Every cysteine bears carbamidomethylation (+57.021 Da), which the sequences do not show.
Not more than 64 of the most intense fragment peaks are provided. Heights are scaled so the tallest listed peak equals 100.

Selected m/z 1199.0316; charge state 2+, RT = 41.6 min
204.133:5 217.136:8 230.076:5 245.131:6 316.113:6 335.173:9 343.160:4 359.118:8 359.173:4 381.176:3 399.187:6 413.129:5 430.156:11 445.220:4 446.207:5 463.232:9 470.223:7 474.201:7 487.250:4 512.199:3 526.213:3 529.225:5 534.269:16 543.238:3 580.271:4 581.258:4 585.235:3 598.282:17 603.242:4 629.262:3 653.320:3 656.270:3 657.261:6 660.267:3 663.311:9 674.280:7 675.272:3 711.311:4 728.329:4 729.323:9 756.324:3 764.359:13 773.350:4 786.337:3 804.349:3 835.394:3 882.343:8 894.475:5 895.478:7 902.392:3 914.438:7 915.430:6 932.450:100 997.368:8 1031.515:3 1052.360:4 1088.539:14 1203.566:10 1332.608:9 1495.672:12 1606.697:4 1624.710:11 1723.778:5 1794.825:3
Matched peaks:
204.13,y2
217.14,a2
230.08,int(ND)
245.13,b2
316.11,int(DEA)
335.17,y3
343.16,int(LND)
359.12,int(NDE)
359.17,b3
399.19,int(PATE)
430.16,int(NDEA)
445.22,y4-H2O
446.21,y4-NH3
463.23,y4
470.22,int(PATEA)
474.20,b4
534.27,y5
585.24,b5-H2O
598.28,int(PATEAQ)
603.24,b5
656.27,b6-H2O
663.31,y6
674.28,b6
756.32,b7-NH3
764.36,y7
773.35,b7
804.35,y15-NH3++
835.39,y8
902.39,b8
914.44,y9-H2O
915.43,y9-NH3
932.45,y9
1031.52,y10
1088.54,y11
1203.57,y12
1332.61,y13
1495.67,y14
1606.70,y15-H2O
1624.71,y15
1723.78,y16
1794.83,y17
Possible sequences: {"MLNDEAVEYEDGVPATEAQMGK": "99%"}
Calculated monoisotopic mass: 2396.0512 Da; Precursor mass error: -1.1 ppm; Matched intensity: 79%; Bond coverage: 19 of 21; Neutral mass: 2396.049 Da; Order taken from the database: M1-L2, G21-K22

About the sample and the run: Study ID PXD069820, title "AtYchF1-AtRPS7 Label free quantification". The sample under study is from Arabidopsis thaliana. The peptides come from proteins digested with trypsin. Setup: Orbitrap Fusion Lumos, HCD.